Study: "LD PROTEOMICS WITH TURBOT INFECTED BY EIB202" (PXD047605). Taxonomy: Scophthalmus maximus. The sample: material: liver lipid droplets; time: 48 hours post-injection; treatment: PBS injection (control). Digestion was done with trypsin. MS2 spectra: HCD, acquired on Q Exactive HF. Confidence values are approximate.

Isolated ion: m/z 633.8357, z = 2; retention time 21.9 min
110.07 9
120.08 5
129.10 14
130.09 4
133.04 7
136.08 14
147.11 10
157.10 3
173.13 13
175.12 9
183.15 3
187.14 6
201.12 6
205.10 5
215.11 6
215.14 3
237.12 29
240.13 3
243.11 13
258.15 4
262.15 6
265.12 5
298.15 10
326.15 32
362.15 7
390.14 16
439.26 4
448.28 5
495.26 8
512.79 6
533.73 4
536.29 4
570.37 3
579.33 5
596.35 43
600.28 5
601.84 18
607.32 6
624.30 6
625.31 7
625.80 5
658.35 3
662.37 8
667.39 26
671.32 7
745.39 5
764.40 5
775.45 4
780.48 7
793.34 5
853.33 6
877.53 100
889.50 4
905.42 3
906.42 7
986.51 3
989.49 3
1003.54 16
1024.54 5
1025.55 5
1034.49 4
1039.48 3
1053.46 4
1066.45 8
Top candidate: GGGAM(ox)PIAPPINR, probability 99%
Modified residues: oxidation on M5
Elemental formula: C54H91N17O16S
Theoretical neutral mass: 1265.6550 Da
Error: +1.4 ppm
Matched intensity: 49%
Bond coverage: 6 of 12
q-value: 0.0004
Termini: one end was not made by the enzyme
Peak labels:
y1 175.12
a4 215.11
b4 243.11
b5-CH4SO 326.15
a5 362.15
b5 390.14
y8(2+) 439.26
y9(2+) 512.79
y5-NH3 579.33
y5 596.35
b7 600.28
precursor-CH4SO(2+) 601.84
y6 667.39
b8 671.32
y7 780.48
y8 877.53